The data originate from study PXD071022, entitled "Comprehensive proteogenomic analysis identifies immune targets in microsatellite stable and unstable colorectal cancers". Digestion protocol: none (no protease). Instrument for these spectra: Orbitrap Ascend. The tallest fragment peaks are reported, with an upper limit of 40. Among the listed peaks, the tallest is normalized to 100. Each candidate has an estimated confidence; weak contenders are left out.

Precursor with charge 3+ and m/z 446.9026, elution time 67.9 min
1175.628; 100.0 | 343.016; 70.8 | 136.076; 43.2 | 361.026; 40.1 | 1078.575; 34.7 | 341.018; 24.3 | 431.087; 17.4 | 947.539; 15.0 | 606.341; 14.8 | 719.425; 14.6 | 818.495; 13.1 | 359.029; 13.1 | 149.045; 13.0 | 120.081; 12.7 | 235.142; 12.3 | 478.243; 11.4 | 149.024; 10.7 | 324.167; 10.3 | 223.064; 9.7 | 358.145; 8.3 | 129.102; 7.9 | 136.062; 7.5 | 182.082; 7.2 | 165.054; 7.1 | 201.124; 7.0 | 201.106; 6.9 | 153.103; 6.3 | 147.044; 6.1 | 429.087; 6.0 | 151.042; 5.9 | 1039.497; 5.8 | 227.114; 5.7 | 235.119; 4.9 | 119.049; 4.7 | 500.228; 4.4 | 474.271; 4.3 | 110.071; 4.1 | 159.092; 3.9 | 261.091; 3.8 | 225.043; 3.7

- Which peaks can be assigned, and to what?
  478.243 [y4] | 606.341 [y5] | 719.425 [y6] | 818.495 [y7] | 947.539 [y8] | 474.271 [y8^2] | 1078.575 [y9] | 1175.628 [y10] | 261.091 [int(ME)] | 358.145 [int(PME)] | 136.076 [imm(Y)]

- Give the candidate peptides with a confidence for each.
  YPMEVLKTRMA
Probability: 0.99